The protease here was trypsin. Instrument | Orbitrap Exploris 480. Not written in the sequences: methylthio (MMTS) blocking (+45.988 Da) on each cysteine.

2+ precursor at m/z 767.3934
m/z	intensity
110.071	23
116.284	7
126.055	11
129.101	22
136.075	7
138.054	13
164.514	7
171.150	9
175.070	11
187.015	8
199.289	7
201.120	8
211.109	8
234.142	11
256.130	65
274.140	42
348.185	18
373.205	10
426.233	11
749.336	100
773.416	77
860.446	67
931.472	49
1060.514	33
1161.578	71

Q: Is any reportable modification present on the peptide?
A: No, none.

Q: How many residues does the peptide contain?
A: The peptide has 15 residues.

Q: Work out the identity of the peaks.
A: {"y2 +SK": 234.142, "y3 +N": 348.185, "y7": 773.416, "y8 +S": 860.446, "y9 +A": 931.472, "y10 +E": 1060.514, "y11 +T": 1161.578, "b2 +SS": 175.070, "b3 +V": 274.140, "b4 +V": 373.205, "y1-H2O": 129.101, "b3-H2O": 256.130, "int(VT)": 201.120, "int(PTNL)": 426.233}

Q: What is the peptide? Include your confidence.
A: SSVVTEASPTNLNSK
Conf.: secure, 99%
Also possible: n/a

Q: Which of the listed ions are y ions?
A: y2, y3, y7, y8, y9, y10 and y11.

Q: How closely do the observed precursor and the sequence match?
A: Theoretical m/z = 767.3914, thus error = +2.6 ppm.

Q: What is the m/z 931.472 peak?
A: Assignment for m/z 931.472: y9, i.e. the last 9 residues (ASPTNLNSK), charge 1+.